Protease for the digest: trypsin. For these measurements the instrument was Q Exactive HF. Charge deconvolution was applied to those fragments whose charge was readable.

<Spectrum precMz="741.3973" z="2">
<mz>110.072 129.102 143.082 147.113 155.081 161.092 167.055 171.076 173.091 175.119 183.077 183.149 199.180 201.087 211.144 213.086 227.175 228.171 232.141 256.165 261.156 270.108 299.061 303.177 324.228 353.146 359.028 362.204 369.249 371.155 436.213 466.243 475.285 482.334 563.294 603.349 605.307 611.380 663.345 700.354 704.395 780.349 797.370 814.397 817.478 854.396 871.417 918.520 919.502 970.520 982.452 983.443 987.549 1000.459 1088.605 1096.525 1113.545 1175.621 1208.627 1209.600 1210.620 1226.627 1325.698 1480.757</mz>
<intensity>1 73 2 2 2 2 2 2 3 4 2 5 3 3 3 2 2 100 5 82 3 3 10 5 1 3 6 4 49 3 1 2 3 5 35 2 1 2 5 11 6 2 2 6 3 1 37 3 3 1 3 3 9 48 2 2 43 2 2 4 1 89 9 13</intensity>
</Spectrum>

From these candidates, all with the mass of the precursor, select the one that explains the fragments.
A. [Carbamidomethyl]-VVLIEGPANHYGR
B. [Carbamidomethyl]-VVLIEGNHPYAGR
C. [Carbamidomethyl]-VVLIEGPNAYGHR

Option: B; peptide: [Carbamidomethyl]-VVLIEGNHPYAGR. Compare the matched b and y ions: 14 for A, 19 for B and 13 for C.

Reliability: 0.85
What each peak is:
m/z 175.119: y1
m/z 232.141: y2
m/z 303.177: y3
m/z 466.243: y4
m/z 563.294: y5
m/z 700.354: y6
m/z 814.397: y7
m/z 871.417: y8
m/z 436.213: y8²⁺
m/z 1000.459: y9
m/z 1113.545: y10
m/z 1226.627: y11
m/z 1325.698: y12
m/z 663.345: y12²⁺
m/z 256.165: b2
m/z 369.249: b3
m/z 482.334: b4
m/z 611.380: b5
m/z 919.502: b8
m/z 797.370: y7-NH3
m/z 854.396: y8-NH3
m/z 982.452: y9-H2O
m/z 983.443: y9-NH3
m/z 1096.525: y10-NH3
m/z 1208.627: y11-H2O
m/z 1209.600: y11-NH3
m/z 605.307: y11-NH3²⁺
m/z 129.102: a1
m/z 228.171: a2
m/z 199.180: internal-LI-CO
m/z 227.175: internal-LI
m/z 110.072: Imm-H